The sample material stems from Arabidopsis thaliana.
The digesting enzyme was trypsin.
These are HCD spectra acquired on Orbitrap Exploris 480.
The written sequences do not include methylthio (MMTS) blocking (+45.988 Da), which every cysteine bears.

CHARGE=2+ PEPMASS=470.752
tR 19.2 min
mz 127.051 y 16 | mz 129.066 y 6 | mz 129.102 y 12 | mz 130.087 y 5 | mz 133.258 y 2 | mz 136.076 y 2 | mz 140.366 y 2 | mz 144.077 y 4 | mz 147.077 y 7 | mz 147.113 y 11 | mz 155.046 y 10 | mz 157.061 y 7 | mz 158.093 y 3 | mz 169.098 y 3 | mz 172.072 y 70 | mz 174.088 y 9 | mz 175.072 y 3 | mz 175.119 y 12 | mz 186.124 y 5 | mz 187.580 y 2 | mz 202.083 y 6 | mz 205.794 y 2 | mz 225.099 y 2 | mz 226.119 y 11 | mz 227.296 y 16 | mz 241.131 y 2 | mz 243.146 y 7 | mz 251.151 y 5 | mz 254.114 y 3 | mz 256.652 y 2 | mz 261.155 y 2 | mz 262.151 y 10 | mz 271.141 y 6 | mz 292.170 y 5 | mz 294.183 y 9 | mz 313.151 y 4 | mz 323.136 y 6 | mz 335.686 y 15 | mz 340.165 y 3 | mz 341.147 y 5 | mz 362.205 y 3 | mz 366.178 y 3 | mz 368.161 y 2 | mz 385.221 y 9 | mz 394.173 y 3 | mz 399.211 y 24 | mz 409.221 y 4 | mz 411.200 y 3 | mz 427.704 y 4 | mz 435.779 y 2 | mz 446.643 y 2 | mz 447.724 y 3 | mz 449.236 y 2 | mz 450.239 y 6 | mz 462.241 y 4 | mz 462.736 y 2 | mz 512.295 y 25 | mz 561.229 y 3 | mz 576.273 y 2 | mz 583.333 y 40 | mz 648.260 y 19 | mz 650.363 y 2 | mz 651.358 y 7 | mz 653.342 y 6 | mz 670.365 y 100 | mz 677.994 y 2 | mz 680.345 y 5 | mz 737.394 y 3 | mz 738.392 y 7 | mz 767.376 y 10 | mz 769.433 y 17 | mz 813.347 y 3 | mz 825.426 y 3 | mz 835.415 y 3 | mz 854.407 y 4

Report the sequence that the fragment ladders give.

Converting the precursor at m/z 470.752 (2+) to neutral mass gives 939.489 Da.

From a start of water plus a proton (19.018), the y ions read from the C-terminal end:
y1 175.119: +156.101 = R
y2 262.151: +87.032 = S
y3 399.211: +137.060 = H
y4 512.295: +113.084 = L/I
y5 583.333: +71.038 = A
y6 670.365: +87.032 = S
y7 769.433: +99.068 = V
Beyond the last y ion, up to the whole peptide (MH+): 171.06 = a gap (could be G + N, in either order)

b ions read from the N-terminal end; the starting point is a proton (1.007):
b2 172.072: +171.065 = a gap (could be G + N, in either order)
b3 271.141: +99.069 = V

Partial sequence: [171.065]VSALHSR. Mass does not tell L from I, so L stands for either.

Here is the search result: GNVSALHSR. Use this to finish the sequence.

- GN: calculated 171.064, observed 171.065
Calculated mass 939.489 Da; observed 939.489 Da.

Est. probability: 0.99
Fragment ions: 175.12 y1, 262.15 y2, 399.21 y3, 512.30 y4, 256.65 y4++, 583.33 y5, 292.17 y5++, 670.37 y6, 335.69 y6++, 769.43 y7, 385.22 y7++, 172.07 b2, 271.14 b3, 158.09 y1-NH3, 653.34 y6-NH3, 155.05 b2-NH3, 254.11 b3-NH3, 340.17 b4-H2O, 341.15 b4-NH3, 411.20 b5-H2O, 144.08 a2, 243.15 a3, 462.24 precursor-NH3++, 225.10 int HS, 251.15 int LH, 409.22 int SALH